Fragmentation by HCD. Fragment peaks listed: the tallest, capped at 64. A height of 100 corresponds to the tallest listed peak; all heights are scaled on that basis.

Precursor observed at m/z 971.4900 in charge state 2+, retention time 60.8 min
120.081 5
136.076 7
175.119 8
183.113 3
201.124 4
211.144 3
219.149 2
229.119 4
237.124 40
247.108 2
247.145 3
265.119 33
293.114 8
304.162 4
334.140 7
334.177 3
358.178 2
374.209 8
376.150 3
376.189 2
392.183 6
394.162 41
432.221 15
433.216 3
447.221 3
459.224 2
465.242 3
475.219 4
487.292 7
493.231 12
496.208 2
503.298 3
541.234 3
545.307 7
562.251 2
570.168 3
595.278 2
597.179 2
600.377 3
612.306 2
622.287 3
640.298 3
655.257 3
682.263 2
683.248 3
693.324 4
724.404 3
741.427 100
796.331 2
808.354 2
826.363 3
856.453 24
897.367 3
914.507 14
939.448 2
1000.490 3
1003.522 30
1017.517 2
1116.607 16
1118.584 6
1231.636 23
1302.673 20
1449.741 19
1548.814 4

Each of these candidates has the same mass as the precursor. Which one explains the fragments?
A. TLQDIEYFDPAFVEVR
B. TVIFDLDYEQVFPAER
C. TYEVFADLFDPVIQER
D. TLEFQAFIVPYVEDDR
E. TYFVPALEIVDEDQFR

TYEVFADLFDPVIQER, option C. Counting the matched b and y ions gives 1 for A, 3 for B, 18 for C, 1 for D and 2 for E.

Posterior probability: 99%
Fragment assignments: 741.427 y6, 394.162 b3, 237.124 a2, 265.119 b2, 1003.522 y8, 856.453 y7, 1231.636 y10, 1302.673 y11, 1449.741 y12, 1116.607 y9, 432.221 y3, 493.231 b4, 175.119 y1, 293.114 YE internal, 136.076 Imm-Y, 545.307 y4, 334.140 FAD internal, 392.183 YEV internal, 120.081 Imm-F, 201.124 EV-CO internal, 229.119 EV internal, 475.219 b4-H2O, 304.162 y2, 693.324 b6-H2O, 1548.814 y13, 622.287 b5-H2O, 376.150 b3-H2O, 724.404 y6-NH3, 826.363 b7, 640.298 b5, 447.221 EVFA internal, 247.145 VF internal, 358.178 EVF-H2O internal, 247.108 b2-H2O, 808.354 b7-H2O, 376.189 EVF internal, 612.306 a5, 939.448 b8, 219.149 VF-CO internal, 459.224 FDPV internal